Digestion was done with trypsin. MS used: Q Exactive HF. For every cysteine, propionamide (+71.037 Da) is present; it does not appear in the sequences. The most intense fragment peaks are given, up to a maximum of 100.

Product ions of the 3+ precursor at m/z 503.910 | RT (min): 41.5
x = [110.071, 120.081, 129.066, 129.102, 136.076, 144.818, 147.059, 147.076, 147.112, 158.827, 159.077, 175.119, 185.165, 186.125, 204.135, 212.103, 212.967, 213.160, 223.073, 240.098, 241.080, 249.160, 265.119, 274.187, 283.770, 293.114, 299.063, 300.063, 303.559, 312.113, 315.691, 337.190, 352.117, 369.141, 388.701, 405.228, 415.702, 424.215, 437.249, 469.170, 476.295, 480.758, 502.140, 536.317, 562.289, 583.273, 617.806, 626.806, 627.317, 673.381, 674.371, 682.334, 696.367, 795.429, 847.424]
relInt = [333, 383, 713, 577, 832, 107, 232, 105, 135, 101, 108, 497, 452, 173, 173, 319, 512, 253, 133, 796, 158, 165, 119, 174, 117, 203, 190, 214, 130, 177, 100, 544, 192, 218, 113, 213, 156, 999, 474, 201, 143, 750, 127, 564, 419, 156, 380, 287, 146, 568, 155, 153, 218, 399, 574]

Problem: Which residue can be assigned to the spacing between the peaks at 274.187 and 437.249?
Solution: The peaks are 163.062 apart, matching tyrosine (Y) with residue mass 163.063.

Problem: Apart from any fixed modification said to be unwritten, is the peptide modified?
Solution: No, nothing to report.

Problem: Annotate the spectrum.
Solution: y1 (175.119); y2 (274.187); y3 (437.249); y4 (536.317); y5 (673.381); y5++ (337.190); y6 (847.424); y6++ (424.215); y7++ (480.758); y8++ (562.289); y9++ (626.806); y6-NH3++ (415.702); y9-H2O++ (617.806); y10-NH3++ (682.334); b2-H2O (240.098); b2-NH3 (241.080); b3-H2O (369.141); internal-EY-CO (265.119); internal-EY (293.114); internal-CH (312.113); imm H (110.071); imm Y (136.076)

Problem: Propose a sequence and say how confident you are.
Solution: EQEYLCHVYVR - 99%

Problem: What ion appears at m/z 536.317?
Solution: m/z 536.317 is y4: the last 4 residues (VYVR), charge 1+.

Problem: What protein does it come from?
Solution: Synaptobrevin homolog YKT6 (YKT6, Q3T000), residues 61 to 71.

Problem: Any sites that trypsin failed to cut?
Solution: None were missed.